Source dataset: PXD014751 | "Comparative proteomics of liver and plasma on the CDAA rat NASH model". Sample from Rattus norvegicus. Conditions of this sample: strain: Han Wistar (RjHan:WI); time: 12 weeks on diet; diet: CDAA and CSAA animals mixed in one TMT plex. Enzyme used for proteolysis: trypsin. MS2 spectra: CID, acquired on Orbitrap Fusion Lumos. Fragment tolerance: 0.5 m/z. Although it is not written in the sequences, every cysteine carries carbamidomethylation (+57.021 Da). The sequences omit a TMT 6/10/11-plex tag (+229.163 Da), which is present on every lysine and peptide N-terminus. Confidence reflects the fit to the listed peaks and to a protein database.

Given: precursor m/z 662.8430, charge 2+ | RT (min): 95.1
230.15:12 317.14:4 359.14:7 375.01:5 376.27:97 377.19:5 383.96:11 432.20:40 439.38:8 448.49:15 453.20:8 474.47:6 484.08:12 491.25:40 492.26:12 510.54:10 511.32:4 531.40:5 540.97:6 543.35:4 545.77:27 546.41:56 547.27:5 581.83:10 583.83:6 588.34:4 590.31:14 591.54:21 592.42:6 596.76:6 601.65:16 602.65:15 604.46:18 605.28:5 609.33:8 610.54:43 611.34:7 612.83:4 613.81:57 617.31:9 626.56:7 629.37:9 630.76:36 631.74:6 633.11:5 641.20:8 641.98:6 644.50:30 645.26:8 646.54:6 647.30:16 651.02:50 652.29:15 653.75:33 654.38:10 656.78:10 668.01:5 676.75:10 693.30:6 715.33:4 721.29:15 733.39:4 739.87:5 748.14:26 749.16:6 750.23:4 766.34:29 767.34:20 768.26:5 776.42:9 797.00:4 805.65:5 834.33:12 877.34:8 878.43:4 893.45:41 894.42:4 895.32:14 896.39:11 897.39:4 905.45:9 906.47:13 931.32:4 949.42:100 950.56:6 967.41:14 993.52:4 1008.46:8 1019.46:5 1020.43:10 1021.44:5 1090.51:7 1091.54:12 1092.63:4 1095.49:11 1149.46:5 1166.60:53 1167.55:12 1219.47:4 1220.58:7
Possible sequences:
1. SDCELDK | 99%
Modified residues: only the fixed ones; Calculated monoisotopic mass: 1323.6746 Da; Mass error: -2.4 ppm; Explained intensity: 32%; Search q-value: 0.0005; Taxon: Rattus norvegicus; Measured neutral mass: 1323.671 Da; Residues whose order the peaks leave open: none
Peak annotations:
317.14	b1
376.27	y1
377.19	y1 M+1
432.20	b2
491.25	y2
492.26	y2 M+1
604.46	y3
605.28	y3 M+1
653.75	p-H2O++
693.30	a4
715.33	y4-H2O
721.29	b4
733.39	y4
834.33	b5
893.45	y5
894.42	y5 M+1
931.32	b6-H2O
949.42	b6
950.56	b6 M+1
1008.46	y6